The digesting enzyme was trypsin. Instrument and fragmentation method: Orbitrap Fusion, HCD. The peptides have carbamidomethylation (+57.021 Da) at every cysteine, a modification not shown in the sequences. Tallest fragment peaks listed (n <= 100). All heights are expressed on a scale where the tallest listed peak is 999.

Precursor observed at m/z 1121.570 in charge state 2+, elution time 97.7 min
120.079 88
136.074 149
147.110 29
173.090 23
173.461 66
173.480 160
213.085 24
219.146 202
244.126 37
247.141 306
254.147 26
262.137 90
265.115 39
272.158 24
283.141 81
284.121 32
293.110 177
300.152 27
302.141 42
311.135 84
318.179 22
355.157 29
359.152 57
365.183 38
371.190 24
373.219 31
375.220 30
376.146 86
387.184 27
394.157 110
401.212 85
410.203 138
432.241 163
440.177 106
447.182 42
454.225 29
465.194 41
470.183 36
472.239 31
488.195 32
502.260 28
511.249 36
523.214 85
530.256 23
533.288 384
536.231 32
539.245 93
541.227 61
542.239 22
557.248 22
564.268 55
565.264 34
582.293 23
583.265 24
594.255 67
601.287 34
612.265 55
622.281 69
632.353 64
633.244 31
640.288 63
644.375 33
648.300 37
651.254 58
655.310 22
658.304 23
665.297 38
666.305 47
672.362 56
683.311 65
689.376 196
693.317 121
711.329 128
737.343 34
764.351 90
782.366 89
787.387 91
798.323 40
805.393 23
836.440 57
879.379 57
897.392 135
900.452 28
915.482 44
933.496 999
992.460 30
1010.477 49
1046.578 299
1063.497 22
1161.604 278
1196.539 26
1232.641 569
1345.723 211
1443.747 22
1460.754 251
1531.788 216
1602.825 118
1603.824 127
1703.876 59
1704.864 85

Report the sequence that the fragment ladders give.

The precursor sits at m/z 1121.570 with charge 2+, so the neutral mass is 2241.125 Da.

The y ions, taken from the C-terminus, build up from water plus a proton (19.018):
y1 147.110: +128.092 = K
y2 262.137: +115.027 = D
y3 375.220: +113.083 = L/I
y4 432.241: +57.021 = G
y5 533.288: +101.047 = T
y6 632.353: +99.065 = V
y7 689.376: +57.023 = G
y8 836.440: +147.064 = F
y9 933.496: +97.056 = P
y10 1046.578: +113.082 = L/I
y11 1161.604: +115.026 = D
y12 1232.641: +71.037 = A
y13 1345.723: +113.082 = L/I
y14 1460.754: +115.031 = D
y15 1531.788: +71.034 = A
y16 1602.825: +71.037 = A
y17 1703.876: +101.051 = T
Remainder from the last y ion to MH+: 538.26 = a stretch that the mass alone does not identify

Reading from the N-terminal end, the b series starts at a proton (1.007):
b2 247.141: +246.134 = possibly F + V
b3 410.203: +163.062 = Y
b4 539.245: +129.042 = E
b5 640.288: +101.043 = T
b6 711.329: +71.041 = A
b7 782.366: +71.037 = A
b8 897.392: +115.026 = D
b9 1010.477: +113.085 = L/I
b? 1196.539: +186.062 = possibly W, or A + D, or E + G

Partial sequence: [246.134 Da]YETAADLADLPFGVTGLDK. Leu and Ile weigh the same, so both are written L.

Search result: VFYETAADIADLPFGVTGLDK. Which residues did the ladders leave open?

246.134 Da is VF, whose residues add up to 246.137.
Total: 2241.121 Da calculated, 2241.125 Da from the precursor.

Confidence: very strong
Interpreted peaks: 120.079 [imm(F)]; 136.074 [imm(Y)]; 147.110 [y1]; 173.090 [internal-TA]; 219.146 [a2]; 244.126 [y2-H2O]; 247.141 [b2]; 254.147 [internal-TGL-H2O]; 262.137 [y2]; 265.115 [internal-YE-CO]; 272.158 [internal-TGL]; 283.141 [internal-FY-CO]; 293.110 [internal-YE]; 300.152 [internal-ADI]; 311.135 [internal-FY]; 359.152 [internal-TAAD]; 371.190 [internal-AADI]; 375.220 [y3]; 376.146 [internal-YET-H2O]; 387.184 [internal-TGLD]; 394.157 [internal-YET]; 401.212 [internal-PFGV]; 410.203 [b3]; 432.241 [y4]; 440.177 [internal-FYE]; 465.194 [internal-YETA]; 502.260 [internal-PFGVT]; 511.249 [a4]; 533.288 [y5]; 539.245 [b4]; 541.227 [internal-FYET]; 622.281 [b5-H2O]; 632.353 [y6]; 640.288 [b5]; 689.376 [y7]; 693.317 [b6-H2O]; 711.329 [b6]; 764.351 [b7-H2O]; 782.366 [b7]; 836.440 [y8]; 879.379 [b8-H2O]; 897.392 [b8]; 915.482 [y9-H2O]; 933.496 [y9]; 992.460 [b9-H2O]; 1010.477 [b9]; 1046.578 [y10]; 1063.497 [b10-H2O]; 1161.604 [y11]; 1196.539 [b11]; 1232.641 [y12]; 1345.723 [y13]; 1460.754 [y14]; 1531.788 [y15]; 1602.825 [y16]; 1603.824 [y16 iso1]; 1703.876 [y17]